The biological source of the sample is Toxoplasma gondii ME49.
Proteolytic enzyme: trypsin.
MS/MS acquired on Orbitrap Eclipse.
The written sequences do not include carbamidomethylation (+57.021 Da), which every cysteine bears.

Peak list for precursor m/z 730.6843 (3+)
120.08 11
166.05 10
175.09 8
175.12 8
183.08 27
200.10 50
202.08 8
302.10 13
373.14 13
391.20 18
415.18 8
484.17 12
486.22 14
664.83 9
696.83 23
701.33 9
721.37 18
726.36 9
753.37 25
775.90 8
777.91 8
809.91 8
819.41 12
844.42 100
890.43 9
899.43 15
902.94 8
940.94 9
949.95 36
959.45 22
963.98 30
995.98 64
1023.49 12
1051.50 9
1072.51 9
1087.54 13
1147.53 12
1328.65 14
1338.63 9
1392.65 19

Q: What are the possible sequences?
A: AQADDALIGTM(+15.99)KDPQLDSER (prob. 99%)

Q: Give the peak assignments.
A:
175.12 y1
183.08 b2-NH3
200.10 b2
302.10 int. ADD
373.14 int. ADDA
391.20 y3
415.18 int. DDAL
484.17 b5-NH3
664.83 y12-CH4SO 2+
696.83 y12 2+
721.37 y13-CH4SO 2+
753.37 y13 2+
777.91 y14-CH4SO 2+
809.91 y14 2+
844.42 y7
902.94 y16 2+
959.45 y8
963.98 y18-CH4SO 2+
995.98 y18 2+
1051.50 y19-NH3 2+
1087.54 y9
1328.65 y12-CH4SO
1392.65 y12

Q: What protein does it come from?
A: Ubiquinol cytochrome c oxidoreductase, putative (TGME49_320220, A0A125YZC1), residues 399 to 418.

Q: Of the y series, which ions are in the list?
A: y1, y3, y7, y8, y9, y12, y13, y14, y16 and y18.

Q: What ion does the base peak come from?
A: The peak at m/z 844.42 is y7: the last 7 residues (PQLDSER), charge 1+.